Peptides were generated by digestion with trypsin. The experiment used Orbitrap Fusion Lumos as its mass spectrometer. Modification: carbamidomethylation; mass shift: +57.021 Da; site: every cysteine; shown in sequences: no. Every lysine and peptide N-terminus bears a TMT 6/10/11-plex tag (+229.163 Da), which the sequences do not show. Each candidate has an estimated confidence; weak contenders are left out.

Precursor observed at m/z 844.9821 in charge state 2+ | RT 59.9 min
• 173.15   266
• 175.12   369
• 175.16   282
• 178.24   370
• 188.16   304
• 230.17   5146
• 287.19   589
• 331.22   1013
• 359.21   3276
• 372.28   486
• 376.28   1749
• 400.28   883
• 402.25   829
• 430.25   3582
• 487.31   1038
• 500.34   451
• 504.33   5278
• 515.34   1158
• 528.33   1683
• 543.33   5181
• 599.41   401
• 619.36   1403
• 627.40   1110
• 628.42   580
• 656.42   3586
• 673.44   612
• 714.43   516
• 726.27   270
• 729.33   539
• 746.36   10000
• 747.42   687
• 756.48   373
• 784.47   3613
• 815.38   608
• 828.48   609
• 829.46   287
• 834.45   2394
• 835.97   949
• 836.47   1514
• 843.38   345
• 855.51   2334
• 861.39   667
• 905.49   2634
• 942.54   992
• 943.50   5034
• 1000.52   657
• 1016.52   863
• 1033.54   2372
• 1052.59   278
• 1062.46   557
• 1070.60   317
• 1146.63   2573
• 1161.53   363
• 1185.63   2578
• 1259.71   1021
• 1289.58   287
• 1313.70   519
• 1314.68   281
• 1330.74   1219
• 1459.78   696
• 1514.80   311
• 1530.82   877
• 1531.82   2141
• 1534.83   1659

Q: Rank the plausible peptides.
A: EALLQASQDQK
Estimated probability: 99%

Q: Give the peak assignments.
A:
- 230.17: whole tag
- 331.22: a1
- 359.21: b1
- 376.28: y1
- 402.25: a2
- 430.25: b2
- 487.31: y2-17
- 504.33: y2
- 515.34: a3
- 543.33: b3
- 619.36: y3
- 628.42: a4
- 656.42: b4
- 747.42: y4
- 756.48: a5
- 784.47: b5
- 834.45: y5
- 835.97: p-18^2
- 836.47: p-17^2
- 855.51: b6
- 905.49: y6
- 942.54: b7
- 1016.52: y7-17
- 1033.54: y7
- 1052.59: b8-18
- 1070.60: b8
- 1146.63: y8
- 1185.63: b9
- 1259.71: y9
- 1330.74: y10